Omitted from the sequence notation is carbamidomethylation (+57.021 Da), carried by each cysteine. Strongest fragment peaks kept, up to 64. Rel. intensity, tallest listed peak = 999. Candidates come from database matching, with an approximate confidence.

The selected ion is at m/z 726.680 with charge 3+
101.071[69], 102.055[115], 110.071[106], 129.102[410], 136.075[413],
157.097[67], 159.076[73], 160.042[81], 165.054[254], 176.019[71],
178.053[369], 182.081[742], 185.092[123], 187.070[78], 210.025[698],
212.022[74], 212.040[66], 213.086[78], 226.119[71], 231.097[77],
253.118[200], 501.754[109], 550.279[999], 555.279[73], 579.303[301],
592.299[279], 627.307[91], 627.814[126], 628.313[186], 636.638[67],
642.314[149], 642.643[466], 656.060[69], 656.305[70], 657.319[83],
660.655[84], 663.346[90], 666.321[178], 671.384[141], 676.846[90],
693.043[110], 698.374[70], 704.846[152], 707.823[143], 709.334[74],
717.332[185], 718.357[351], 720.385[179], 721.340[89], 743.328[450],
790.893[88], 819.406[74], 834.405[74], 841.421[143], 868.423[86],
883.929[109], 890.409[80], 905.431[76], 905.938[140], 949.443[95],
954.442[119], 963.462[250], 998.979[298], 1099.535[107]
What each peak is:
- 102.06: Imm-E
- 129.10: a2
- 136.08: Imm-Y
- 157.10: b2
- 182.08: y1
- 253.12: y2
- 627.31: b11(2+)
- 627.81: b11(2+) iso1
- 628.31: b6
- 636.64: y16(3+)
- 676.85: b12(2+)
- 718.36: y12(2+)
- 743.33: b7
- 790.89: b14(2+)
- 841.42: b15(2+)
- 890.41: y15(2+)
- 905.94: b16(2+)
- 954.44: y16(2+)
- 963.46: b17(2+)
- 998.98: b18(2+)
Sequence: VGNKNDDPERKVVETEDAY [99%]
Matched intensity: 39%
Taxon: Homo sapiens
Precursor neutral mass: 2177.018 Da

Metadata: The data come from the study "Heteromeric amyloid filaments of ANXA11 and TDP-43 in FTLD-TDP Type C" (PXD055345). Species sampled: Homo sapiens. Conditions of this sample: material: prefrontal cortex, sarkosyl-insoluble filament extract; clinical group: FTLD-TDP type C; extract: sarkosyl-insoluble, chymotrypsin digest; fraction: 2. The digesting enzyme was chymotrypsin. Acquired on Q Exactive Plus with HCD.